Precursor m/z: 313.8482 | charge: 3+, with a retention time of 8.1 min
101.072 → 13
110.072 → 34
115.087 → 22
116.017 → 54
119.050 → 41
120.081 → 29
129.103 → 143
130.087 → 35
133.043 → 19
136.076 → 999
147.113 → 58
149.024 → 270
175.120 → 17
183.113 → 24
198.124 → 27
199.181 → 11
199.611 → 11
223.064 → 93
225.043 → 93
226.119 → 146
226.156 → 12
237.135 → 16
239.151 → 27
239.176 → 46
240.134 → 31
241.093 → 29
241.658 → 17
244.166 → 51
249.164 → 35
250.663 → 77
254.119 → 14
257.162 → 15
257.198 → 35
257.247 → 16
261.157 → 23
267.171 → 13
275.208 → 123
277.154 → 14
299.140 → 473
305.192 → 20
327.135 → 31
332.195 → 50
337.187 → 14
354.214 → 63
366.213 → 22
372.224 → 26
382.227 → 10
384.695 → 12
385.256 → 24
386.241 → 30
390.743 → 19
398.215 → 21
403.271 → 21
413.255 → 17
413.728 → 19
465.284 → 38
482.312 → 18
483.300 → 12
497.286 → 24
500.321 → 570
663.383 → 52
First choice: IYYPQKK [99%]
Modified residues: none | Monoisotopic mass: 938.5226 Da | Explained intensity: 70% | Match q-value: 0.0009 | Source protein: 60S ribosomal protein L38 (PF3D7_1130100, Q8II62) | Protein positions: 74-80 | Precursor neutral mass: 938.523 Da
Identified fragments: 101.072 (Q immonium), 129.103 (y1-18), 130.087 (y1-17), 136.076 (Y immonium), 147.113 (y1), 198.124 (internal-PQ-28), 226.119 (internal-PQ), 250.663 (y4(2+)), 257.162 (internal-QK), 257.198 (y2-18), 275.208 (y2), 277.154 (b2), 299.140 (internal-YY-28), 327.135 (internal-YY), 332.195 (y5(2+)), 354.214 (internal-PQK), 385.256 (y3-18), 386.241 (y3-17), 403.271 (y3), 413.728 (y6(2+)), 482.312 (y4-18), 500.321 (y4), 663.383 (y5)

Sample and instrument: The biological material was derived from Plasmodium falciparum 3D7. Sample conditions: strain: 3D7; material: gametocytes; extract: acid-extracted histones, in-gel digest. Digestion protease: trypsin. The spectra were recorded on Q Exactive Plus.